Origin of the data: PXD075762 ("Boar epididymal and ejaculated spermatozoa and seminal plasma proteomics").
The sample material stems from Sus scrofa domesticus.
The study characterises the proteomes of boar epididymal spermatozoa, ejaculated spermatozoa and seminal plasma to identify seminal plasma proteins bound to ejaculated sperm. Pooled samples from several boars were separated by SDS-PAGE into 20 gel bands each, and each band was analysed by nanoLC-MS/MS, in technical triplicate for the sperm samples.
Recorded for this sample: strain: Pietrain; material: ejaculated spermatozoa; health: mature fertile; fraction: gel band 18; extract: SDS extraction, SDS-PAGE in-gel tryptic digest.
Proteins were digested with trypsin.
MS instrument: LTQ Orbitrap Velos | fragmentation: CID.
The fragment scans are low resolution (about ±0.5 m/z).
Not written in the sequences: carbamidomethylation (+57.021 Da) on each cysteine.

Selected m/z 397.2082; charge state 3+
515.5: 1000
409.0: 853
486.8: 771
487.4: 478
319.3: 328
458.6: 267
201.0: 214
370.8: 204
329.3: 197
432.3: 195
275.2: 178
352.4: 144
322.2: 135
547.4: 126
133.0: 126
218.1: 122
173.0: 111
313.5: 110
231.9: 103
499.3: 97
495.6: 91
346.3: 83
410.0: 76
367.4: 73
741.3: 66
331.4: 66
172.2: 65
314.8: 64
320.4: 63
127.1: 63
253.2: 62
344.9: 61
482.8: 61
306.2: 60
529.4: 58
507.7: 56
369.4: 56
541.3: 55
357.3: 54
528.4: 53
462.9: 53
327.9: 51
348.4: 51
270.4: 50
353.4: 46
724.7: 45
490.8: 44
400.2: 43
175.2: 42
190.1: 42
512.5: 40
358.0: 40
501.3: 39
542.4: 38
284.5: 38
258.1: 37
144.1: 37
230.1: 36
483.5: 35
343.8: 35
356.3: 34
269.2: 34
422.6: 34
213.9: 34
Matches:
- CGGVLRDLSGR, probability 99%
PTMs: only the fixed ones | Formula: C47H84N18O16S | Calculated monoisotopic mass: 1188.6033 Da | Mass error: -0.5 ppm | Share of listed intensity explained: 59% | Bonds covered: 9 of 10 | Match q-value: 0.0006 | Neutral mass: 1188.603 Da | Residues whose order the peaks leave open: S9-G10
Peak assignments: 133.0 (a1); 175.2 (y1); 190.1 (a2); 218.1 (b2); 275.2 (b3); 319.3 (y3); 322.2 (b6++); 346.3 (a4); 352.4 (y6++); 370.8 (b7-H2O++); 409.0 (y7++); 432.3 (y4); 458.6 (y8++); 486.8 (y9++); 499.3 (b10-H2O++); 515.5 (y10++); 547.4 (y5)